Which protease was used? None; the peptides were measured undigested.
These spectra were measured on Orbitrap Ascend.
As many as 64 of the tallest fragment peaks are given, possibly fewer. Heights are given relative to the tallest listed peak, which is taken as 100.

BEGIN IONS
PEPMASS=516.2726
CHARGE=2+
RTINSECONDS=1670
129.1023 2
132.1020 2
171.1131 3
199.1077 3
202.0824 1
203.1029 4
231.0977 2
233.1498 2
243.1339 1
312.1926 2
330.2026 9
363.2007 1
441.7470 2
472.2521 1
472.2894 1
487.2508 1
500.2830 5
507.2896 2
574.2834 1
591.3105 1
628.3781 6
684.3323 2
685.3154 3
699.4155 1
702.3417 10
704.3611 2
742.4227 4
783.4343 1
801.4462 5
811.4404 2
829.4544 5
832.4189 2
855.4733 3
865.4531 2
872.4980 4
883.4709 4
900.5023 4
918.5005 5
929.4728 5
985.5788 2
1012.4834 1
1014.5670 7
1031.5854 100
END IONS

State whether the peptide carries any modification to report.
No, nothing to report.

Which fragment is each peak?
132.1020 [y1 +L] | 233.1498 [y2 +T] | 330.2026 [y3 +P] | 801.4462 [y7] | 231.0977 [b2 +TE] | 487.2508 [b4 +KQ] | 574.2834 [b5 +S] | 702.3417 [b6 +Q] | 312.1926 [y3-18] | 783.4343 [y7-18] | 684.3323 [b6-18] | 685.3154 [b6-17] | 203.1029 [a2]

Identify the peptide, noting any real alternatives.
TEKQSQPTL
Posterior probability: 0.99